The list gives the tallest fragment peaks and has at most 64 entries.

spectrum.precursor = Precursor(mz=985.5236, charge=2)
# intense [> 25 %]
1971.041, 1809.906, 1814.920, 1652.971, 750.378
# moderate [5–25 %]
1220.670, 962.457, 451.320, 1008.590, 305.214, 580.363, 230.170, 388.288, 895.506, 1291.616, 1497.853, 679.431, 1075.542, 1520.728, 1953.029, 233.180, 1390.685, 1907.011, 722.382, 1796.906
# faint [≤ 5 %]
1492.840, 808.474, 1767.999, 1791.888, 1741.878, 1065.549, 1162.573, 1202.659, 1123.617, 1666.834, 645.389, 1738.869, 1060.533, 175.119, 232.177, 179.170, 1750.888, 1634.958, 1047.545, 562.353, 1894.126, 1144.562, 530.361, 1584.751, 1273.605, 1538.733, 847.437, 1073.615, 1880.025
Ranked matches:
- (+42.01)-C(+57.02)DK(+304.21)PDLSEVEK(+304.21): very strong, 99%
Elemental formula: C72[13C]14H142N16[15N]4O29S; Calculated monoisotopic mass: 1969.0323 Da; Precursor error: +0.2 ppm; Matched intensity: 46%; Bonds covered: 10 of 10; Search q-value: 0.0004; Protein: Thymosin beta (TMSB15B, A0A9F2R1T1); Protein positions: 2-12; Observed mass: 1969.033 Da; Residues whose order the peaks leave open: none
Peaks accounted for:
- whole tag, 305.214
- y1, 451.320
- internal K(+304.21)P, 530.361
- y2-H2O, 562.353
- y2, 580.363
- internal DK(+304.21)P, 645.389
- y3, 679.431
- a3, 722.382
- b3, 750.378
- y4, 808.474
- b4, 847.437
- y5, 895.506
- b5, 962.457
- y6, 1008.590
- a6, 1047.545
- b6, 1075.542
- y7, 1123.617
- b7-H2O, 1144.562
- b7, 1162.573
- y8-H2O, 1202.659
- y8, 1220.670
- b8-H2O, 1273.605
- b8, 1291.616
- b9, 1390.685
- y9-H2O, 1634.958
- y9, 1652.971
- y10, 1767.999

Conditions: Organism: Python bivittatus. The sample: material: heart ventricle tissue; mixed: pooled feeding timepoints (TMT multiplex). Proteolysis: trypsin. Instrument = Q Exactive HF-X. Where isotope peaks gave a fragment's charge, it was converted to its singly charged m/z.